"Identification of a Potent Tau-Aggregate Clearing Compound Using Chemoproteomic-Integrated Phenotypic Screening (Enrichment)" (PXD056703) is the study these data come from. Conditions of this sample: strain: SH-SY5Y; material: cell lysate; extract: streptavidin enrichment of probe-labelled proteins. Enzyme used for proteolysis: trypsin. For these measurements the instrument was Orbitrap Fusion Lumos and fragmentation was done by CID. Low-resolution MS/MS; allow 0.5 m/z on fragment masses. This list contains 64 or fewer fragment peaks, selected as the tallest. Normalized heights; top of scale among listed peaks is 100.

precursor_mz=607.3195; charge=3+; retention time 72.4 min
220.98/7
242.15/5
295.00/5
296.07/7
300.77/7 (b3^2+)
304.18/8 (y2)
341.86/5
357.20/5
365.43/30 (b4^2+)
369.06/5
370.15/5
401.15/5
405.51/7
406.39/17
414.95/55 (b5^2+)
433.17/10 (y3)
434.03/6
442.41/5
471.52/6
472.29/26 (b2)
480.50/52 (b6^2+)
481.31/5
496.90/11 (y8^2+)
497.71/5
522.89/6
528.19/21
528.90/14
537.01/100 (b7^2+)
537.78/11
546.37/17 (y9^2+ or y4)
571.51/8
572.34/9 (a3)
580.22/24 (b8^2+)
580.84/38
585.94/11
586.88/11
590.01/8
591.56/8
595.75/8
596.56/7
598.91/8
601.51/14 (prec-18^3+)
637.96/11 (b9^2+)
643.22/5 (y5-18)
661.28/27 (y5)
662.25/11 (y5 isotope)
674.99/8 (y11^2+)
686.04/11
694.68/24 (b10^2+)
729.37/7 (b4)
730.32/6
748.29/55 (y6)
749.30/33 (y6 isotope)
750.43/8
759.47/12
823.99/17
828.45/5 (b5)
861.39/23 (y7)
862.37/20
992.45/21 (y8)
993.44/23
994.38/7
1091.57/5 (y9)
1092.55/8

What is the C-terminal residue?
Arginine [R].

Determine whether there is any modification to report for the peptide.
Yes. The peptide carries the following: a TMT 6/10/11-plex tag on K2.

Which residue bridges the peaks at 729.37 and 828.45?
A residue mass of 99.07, that of valine (V), matches the observed gap of 99.08.

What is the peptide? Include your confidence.
  NK(+229.16)QEVMISDLEER (0.98)